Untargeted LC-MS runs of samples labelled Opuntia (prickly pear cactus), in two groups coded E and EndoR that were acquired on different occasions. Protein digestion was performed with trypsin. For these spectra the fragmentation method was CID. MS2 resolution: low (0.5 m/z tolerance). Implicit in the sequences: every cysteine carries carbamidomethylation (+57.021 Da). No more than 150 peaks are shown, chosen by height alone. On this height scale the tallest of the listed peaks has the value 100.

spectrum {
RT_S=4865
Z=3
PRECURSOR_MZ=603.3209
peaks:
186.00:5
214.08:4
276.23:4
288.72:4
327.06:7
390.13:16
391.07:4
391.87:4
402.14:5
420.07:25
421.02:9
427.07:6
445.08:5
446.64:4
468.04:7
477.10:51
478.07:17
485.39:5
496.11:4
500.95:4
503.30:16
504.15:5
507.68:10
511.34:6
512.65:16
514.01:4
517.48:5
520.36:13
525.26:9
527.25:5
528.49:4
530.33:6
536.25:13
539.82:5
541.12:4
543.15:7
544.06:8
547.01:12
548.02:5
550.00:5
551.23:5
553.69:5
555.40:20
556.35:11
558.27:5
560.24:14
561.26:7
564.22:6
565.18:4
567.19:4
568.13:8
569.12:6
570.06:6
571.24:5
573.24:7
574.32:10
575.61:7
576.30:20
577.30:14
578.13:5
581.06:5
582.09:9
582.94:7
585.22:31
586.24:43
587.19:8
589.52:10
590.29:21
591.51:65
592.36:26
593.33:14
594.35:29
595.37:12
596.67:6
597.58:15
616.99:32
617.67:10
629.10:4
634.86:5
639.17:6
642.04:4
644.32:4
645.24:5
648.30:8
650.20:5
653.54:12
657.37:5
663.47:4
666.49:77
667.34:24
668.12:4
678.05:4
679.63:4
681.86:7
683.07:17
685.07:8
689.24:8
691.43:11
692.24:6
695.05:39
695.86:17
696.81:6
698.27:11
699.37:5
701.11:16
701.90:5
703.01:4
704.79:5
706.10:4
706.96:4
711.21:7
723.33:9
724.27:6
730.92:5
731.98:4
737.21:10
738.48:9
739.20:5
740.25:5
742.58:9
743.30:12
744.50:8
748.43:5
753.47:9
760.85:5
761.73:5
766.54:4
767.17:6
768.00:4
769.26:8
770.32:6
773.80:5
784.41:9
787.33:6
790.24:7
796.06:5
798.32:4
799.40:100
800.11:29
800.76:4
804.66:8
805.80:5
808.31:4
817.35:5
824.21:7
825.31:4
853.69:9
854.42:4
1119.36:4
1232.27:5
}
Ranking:
1. LSFSDLDEVILVGGSTR 45%
2. LSFSDIDEVILVGGSTR 45%
These differ only by I and L, which have the same mass.
Assignments for the first candidate:
* 420.07 = y4+
* 421.02 = y4+ isotope
* 477.10 = y5+
* 478.07 = y5+ isotope
* 560.24 = b10++
* 576.30 = y6+
* 597.58 = p-H2O+++
* 616.99 = b11++
* 666.49 = b12++
* 689.24 = y7+
* 695.05 = b13++
* 723.33 = b14++
* 804.66 = y15++
* 1119.36 = b10+